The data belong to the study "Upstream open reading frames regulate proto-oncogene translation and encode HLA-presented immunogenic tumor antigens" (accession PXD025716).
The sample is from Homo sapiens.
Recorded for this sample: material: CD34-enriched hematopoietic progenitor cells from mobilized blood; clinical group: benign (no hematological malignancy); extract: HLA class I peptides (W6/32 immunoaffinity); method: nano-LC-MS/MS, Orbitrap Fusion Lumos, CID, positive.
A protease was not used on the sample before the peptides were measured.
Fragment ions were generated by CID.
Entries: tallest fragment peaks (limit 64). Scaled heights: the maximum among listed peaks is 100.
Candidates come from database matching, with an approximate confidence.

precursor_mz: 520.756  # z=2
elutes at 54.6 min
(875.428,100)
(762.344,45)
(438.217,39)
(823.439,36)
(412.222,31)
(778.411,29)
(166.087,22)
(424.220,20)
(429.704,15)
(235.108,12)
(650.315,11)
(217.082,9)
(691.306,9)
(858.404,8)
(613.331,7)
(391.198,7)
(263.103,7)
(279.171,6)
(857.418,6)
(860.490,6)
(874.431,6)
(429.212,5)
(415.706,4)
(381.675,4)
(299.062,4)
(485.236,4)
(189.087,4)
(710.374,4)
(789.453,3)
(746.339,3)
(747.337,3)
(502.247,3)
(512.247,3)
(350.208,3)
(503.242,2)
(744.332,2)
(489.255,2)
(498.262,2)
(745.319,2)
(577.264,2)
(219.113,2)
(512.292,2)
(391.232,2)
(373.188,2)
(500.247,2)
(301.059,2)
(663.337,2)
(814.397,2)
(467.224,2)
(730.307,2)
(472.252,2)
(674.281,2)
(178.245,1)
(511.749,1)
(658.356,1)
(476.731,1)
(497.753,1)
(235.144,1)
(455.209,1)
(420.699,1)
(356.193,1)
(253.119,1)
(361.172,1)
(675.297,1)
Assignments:
| m/z | ion |
|---|---|
| 875.428 | b8 |
| 762.344 | b7 |
| 438.217 | b8++ |
| 778.411 | y7 |
| 166.087 | y1 |
| 429.704 | b8-NH3++ |
| 235.108 | a2 |
| 650.315 | y6 |
| 691.306 | b6 |
| 858.404 | b8-NH3 |
| 391.198 | b3 |
| 263.103 | b2 |
| 279.171 | y2 |
| 857.418 | b8-H2O |
| 429.212 | b8-H2O++ |
| 381.675 | b7++ |
| 512.247 | prec-NH3++ |
| 350.208 | y3 |
| 744.332 | b7-H2O |
| 745.319 | b7-NH3 |
| 577.264 | b5 |
| 373.188 | b3-H2O |
| 674.281 | b6-NH3 |
| 511.749 | prec-H2O++ |
| 356.193 | int GNAI |
Top candidate: DFKEGNAIF, probability 99%
Modified residues: none | Monoisotopic mass: 1039.4975 Da | Explained intensity: 65% | Bond coverage: 6 of 8 | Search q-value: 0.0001 | From protein: Sulfide:quinone oxidoreductase, mitochondrial (SQOR, Q9Y6N5) | Residues: 184-192 | Organism: Homo sapiens | Order not fixed by the main ion series: D1-F2, E4-G5
Likely also present: SEPDFVAKF [z=2] - b2 217.082, b6 675.297, b7 746.339, y7 823.439, b8 874.431